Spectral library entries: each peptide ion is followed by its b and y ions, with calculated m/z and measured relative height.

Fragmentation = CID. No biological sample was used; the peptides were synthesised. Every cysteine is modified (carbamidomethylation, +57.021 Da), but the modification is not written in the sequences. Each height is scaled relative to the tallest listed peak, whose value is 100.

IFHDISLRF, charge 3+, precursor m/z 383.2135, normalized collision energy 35
166.086 2 y(1)
218.139 1 y(3)++
257.126 9 b(4)++
261.655 5 y(4)++
313.668 7 b(5)++
318.197 4 y(5)++
322.187 4 y(2)
357.184 4 b(6)++
375.711 1 y(6)++
398.219 2 b(3)
413.727 1 b(7)++
435.271 16 y(3)
444.240 7 y(7)++
491.777 3 b(8)++
513.246 20 b(4)
517.775 100 y(8)++
522.303 34 y(4)
626.330 3 b(5)
635.388 3 y(5)
713.362 1 b(6)
750.414 3 y(6)
826.446 1 b(7)
887.473 1 y(7)

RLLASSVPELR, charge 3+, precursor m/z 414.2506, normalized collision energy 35
175.119 1 y(1)
257.653 45 y(4)++
270.192 1 b(2)
271.176 1 b(5)++
288.203 1 y(2)
307.187 2 y(5)++
314.692 2 b(6)++
350.703 12 y(6)++
364.227 62 b(7)++
394.219 2 y(7)++
412.753 1 b(8)++
417.246 1 y(3)
429.738 1 y(8)++
454.314 1 b(4)
477.274 1 b(9)++
514.298 100 y(4)
533.816 1 b(10)++
541.346 1 b(5)
613.367 1 y(5)
628.378 12 b(6)
700.399 1 y(6)
727.446 16 b(7)
787.431 1 y(7)

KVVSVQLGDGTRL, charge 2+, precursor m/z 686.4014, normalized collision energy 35
228.171 6 b(2)
288.203 4 y(2)
321.203 1 b(6)++
327.239 14 b(3)
366.206 1 y(7)++
389.251 2 y(3)
406.255 1 b(8)++
414.271 11 b(4)
430.235 2 y(8)++
446.272 85 y(4)
492.280 1 b(10)++
513.340 28 b(5)
523.285 1 y(10)++
561.299 12 y(5)
572.820 2 y(11)++
618.321 80 y(6)
620.854 35 b(12)++
622.354 6 y(12)++
641.398 18 b(6)
731.405 54 y(7)
754.482 31 b(7)
811.504 7 b(8)
859.463 87 y(8)
926.531 62 b(9)
958.532 32 y(9)
983.552 2 b(10)
1045.564 88 y(10)
1084.600 4 b(11)
1144.632 100 y(11)
1240.701 1 b(12)
1243.700 35 y(12)

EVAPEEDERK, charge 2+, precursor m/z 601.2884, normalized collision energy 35
229.118 8 b(2)
300.155 7 b(3)
303.214 15 y(2)
338.667 1 y(5)++
403.188 4 y(6)++
432.257 19 y(3)
451.714 97 y(7)++
487.233 100 y(8)++
528.236 4 b(9)++
536.767 27 y(9)++
547.283 8 y(4)
655.293 2 b(6)
676.326 13 y(5)
770.320 5 b(7)
805.369 3 y(6)
899.363 3 b(8)
902.421 72 y(7)
973.458 15 y(8)
1055.464 5 b(9)
1072.527 1 y(9)

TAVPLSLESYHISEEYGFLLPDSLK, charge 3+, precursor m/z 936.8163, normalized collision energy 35
272.160 1 b(3)
280.158 1 y(5)++
347.229 2 y(3)
369.213 1 b(4)
393.242 1 y(7)++
462.256 1 y(4)
482.297 1 b(5)
495.287 1 y(9)++
559.309 32 y(5)
569.329 1 b(6)
576.819 1 y(10)++
599.809 1 b(11)++
641.340 1 y(11)++
656.351 1 b(12)++
672.393 24 y(6)
682.413 1 b(7)
705.861 1 y(12)++
749.377 1 y(13)++
764.388 1 b(14)++
785.477 11 y(7)
811.456 1 b(8)
828.909 5 b(15)++
874.449 2 y(15)++
898.488 1 b(9)
910.441 6 b(16)++
938.952 1 b(17)++
989.567 16 y(9)
999.496 3 y(17)++
1012.486 16 b(18)++
1061.551 1 b(10)
1064.018 4 y(18)++
1069.028 38 b(19)++
1120.560 4 y(19)++
1125.570 50 b(20)++
1152.630 4 y(10)
1164.076 5 y(20)++
1174.096 1 b(21)++
1198.610 1 b(11)
1220.618 3 y(21)++
1231.610 1 b(22)++
1269.144 100 y(22)++
1275.126 1 b(23)++
1281.672 1 y(11)
1311.694 1 b(12)
1318.678 6 y(23)++
1331.668 3 b(24)++
1398.726 1 b(13)
1410.715 1 y(12)
1497.747 1 y(13)
1527.769 1 b(14)
1610.831 1 y(14)
1656.812 1 b(15)
1747.890 1 y(15)
1819.875 1 b(16)
1876.896 1 b(17)
1910.953 1 y(16)
1997.985 1 y(17)